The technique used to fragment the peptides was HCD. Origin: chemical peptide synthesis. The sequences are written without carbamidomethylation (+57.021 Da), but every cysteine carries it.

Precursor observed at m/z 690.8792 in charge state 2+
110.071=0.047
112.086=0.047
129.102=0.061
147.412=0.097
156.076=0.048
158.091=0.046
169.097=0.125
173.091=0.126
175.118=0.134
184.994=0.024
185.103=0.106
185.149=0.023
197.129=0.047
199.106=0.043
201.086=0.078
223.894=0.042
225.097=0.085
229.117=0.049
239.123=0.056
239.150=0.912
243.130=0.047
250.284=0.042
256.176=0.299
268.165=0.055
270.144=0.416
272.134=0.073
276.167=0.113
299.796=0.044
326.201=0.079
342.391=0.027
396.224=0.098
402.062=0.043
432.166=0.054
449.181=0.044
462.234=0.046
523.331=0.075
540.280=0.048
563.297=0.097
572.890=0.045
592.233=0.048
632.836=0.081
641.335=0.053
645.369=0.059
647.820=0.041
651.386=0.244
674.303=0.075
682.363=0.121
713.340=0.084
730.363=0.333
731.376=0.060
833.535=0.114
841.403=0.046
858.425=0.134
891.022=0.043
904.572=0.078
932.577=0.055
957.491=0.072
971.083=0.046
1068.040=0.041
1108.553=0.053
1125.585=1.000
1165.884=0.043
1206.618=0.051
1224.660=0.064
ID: VRPAVQPIACNR (99%)
Modified residues: only the fixed ones
Molecular formula: C58H101N21O16S
Explained intensity: 64%
Peak annotations: 175.118 y1; 730.363 y6; 858.425 y7; 957.491 y8; 1125.585 y10; 563.297 y10^2; 641.335 y11^2; 256.176 b2; 523.331 b5; 651.386 b6; 326.201 b6^2; 932.577 b9; 1206.618 b11; 158.091 y1-17; 272.134 y2-17; 432.166 y3-17; 713.340 y6-17; 841.403 y7-17; 1108.553 y10-17; 632.836 y11-17^2; 239.150 b2-17; 904.572 a9; 682.363 prec-17^2; 169.097 int. PA; 268.165 int. PAV; 396.224 int. PAVQ; 112.086 immonium R-17